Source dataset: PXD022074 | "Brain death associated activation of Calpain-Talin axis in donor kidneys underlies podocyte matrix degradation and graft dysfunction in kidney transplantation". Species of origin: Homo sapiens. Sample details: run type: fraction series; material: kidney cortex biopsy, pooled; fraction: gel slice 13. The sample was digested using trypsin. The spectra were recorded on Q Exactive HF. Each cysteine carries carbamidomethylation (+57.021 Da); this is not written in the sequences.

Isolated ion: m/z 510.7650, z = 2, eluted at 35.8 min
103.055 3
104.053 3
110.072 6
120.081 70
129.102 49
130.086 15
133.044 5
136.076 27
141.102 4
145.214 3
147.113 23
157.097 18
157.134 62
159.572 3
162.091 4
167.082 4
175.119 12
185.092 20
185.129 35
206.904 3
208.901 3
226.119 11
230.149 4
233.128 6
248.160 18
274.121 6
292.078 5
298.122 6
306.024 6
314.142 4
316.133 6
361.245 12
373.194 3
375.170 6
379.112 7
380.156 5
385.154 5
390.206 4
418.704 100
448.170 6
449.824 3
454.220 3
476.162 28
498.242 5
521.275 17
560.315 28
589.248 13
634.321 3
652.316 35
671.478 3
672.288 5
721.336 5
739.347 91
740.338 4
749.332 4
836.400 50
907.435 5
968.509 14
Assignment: IAPSMCITK (99%)
Molecular formula: C43H77N11O13S2; Calculated mass: 1019.5144 Da; Precursor mass error: +1.1 ppm; Backbone bonds with an ion: 8 of 8; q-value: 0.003; Source protein: Alanine--glyoxylate aminotransferase 2, mitochondrial (AGXT2, Q9BYV1); Position in protein: 483-491; Precursor neutral mass: 1019.515 Da; Order taken from the database: none
Fragment ions:
m/z 418.70: y7^2+
m/z 739.35: y6
m/z 157.13: a2
m/z 836.40: y7
m/z 129.10: y1-H2O
m/z 652.32: y5
m/z 185.13: b2
m/z 476.16: int PSMC
m/z 147.11: y1
m/z 185.09: int PS
m/z 157.10: int PS-CO
m/z 248.16: y2
m/z 521.28: y4
m/z 130.09: y1-NH3
m/z 589.25: int PSMCI
m/z 361.25: y3
m/z 379.11: int SMC
m/z 375.17: int CIT
m/z 316.13: int PSM
m/z 298.12: int PSM-H2O
m/z 274.12: int CI
m/z 907.44: y8
m/z 721.34: y6-H2O
m/z 292.08: int MC
m/z 133.04: immonium C(cam)
m/z 230.15: y2-H2O
m/z 167.08: int PS-H2O
m/z 104.05: immonium M
m/z 454.22: y8^2+